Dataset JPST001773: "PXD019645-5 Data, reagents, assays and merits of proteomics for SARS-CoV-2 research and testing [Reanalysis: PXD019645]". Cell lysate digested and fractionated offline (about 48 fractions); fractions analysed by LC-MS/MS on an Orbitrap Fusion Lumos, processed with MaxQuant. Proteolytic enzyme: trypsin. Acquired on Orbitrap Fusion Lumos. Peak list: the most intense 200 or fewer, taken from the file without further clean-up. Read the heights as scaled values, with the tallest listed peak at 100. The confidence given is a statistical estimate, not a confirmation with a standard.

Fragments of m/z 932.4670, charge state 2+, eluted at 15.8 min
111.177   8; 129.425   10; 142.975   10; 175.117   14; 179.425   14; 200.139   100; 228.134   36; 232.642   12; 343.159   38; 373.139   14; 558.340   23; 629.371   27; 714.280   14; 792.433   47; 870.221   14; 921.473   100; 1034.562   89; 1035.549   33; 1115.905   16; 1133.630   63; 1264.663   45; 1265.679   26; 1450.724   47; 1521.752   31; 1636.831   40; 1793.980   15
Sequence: NIDAGEMVIEYAGNVIR
Confidence: very high, 99%
Runners-up: n/a
Chemical formula: C80H130N22O27S; Calculated mass: 1862.9196 Da; Bonds covered: 11 of 16; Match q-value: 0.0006
Peak identities: y1 175.117, a2 200.139, b2 228.134, b3 343.159, y5 558.340, y6 629.371, b7-NH3 714.280, y7 792.433, y8 921.473, y9 1034.562, y10 1133.630, y11 1264.663, y13 1450.724, y14 1521.752